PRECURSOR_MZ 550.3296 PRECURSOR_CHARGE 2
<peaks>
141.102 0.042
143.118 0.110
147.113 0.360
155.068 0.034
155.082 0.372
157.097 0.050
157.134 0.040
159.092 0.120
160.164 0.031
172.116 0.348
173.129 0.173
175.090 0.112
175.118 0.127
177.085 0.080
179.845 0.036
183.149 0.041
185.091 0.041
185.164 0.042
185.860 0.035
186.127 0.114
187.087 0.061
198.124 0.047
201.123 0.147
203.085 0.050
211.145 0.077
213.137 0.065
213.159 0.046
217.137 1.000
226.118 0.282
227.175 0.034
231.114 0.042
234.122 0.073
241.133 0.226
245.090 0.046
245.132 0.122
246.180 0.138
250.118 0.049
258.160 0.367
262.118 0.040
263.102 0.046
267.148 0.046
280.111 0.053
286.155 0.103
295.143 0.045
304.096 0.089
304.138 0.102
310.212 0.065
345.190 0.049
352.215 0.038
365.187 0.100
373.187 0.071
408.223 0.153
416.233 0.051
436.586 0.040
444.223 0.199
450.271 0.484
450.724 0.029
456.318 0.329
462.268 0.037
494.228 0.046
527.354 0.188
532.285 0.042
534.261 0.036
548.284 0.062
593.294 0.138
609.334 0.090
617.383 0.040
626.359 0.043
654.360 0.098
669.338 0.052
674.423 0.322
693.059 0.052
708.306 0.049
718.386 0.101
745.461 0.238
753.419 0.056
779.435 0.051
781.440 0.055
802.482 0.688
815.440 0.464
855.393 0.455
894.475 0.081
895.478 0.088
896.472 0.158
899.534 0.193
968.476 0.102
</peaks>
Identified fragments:
mz,ion
147.113,y1
246.180,y2
456.318,y4
527.354,y5
674.423,y6
745.461,y7
802.482,y8
899.534,y9
450.271,y9^2
201.123,b2
408.223,b5-H2O
173.129,a2
226.118,int PGA
310.212,int PLV
373.187,int PGAF
444.223,int PGAFA
Plausible peptides:
* ISPGAFAPLVK 0.99
Modified residues: none
Monoisotopic mass: 1098.6437 Da
Mass error: +0.8 ppm
Bond coverage: 8 of 10
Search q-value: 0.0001
Protein match: Decorin (DCN, P21793)
Organism: Bos taurus
Observed mass: 1098.645 Da
Probable co-eluting peptide: MIFDVESMK, charge 2, m/z 550.26; its peaks: b2 245.132, y3 365.187, y4 494.228, y5 593.294, y7 855.393, y8 968.476

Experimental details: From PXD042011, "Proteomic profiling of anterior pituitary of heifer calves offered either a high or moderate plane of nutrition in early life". The biological source of the sample is Bos taurus. Cleaved with trypsin. Acquired on Q Exactive HF with HCD.